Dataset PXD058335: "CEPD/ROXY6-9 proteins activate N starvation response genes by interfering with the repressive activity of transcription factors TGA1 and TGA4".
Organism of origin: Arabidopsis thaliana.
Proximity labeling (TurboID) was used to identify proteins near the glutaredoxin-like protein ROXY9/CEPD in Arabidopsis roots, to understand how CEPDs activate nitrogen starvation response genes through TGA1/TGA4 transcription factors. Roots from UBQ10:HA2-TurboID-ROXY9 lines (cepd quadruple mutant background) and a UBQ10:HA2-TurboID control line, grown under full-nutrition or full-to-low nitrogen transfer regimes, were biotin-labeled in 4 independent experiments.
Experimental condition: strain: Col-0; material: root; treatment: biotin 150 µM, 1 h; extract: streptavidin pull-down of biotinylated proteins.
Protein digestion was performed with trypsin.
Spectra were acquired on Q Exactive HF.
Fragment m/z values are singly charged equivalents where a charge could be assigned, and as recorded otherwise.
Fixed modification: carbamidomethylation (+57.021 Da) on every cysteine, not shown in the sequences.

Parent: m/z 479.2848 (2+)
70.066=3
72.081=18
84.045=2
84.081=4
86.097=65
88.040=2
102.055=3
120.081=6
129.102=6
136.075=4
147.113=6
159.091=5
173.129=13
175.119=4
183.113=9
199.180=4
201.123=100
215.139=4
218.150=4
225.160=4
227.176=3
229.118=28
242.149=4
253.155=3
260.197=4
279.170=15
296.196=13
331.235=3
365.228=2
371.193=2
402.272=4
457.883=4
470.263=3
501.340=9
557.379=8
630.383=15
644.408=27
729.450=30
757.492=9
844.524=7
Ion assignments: 147.113 = y1 +K; 260.197 = y2 +L; 501.340 = y4 +LQ; 630.383 = y5 +E; 729.450 = y6 +V; 365.228 = y6++; 229.118 = b2 +DI; 129.102 = y1-H2O; 88.040 = a1; 201.123 = a2; 242.149 = internal-LQ; 371.193 = internal-ELQ; 470.263 = internal-VELQ; 72.081 = immonium V; 84.045 = immonium E-H2O; 84.081 = immonium K-NH3; 86.097 = immonium L/I; 102.055 = immonium E
Top hit: DIVELQLK
Chance of being right: 0.98
PTMs: none; Chemical formula: C43H76N10O14; Monoisotopic mass: 956.5542 Da; Mass error: +0.8 ppm; Matched intensity: 67%; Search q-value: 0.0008; Neutral mass: 956.555 Da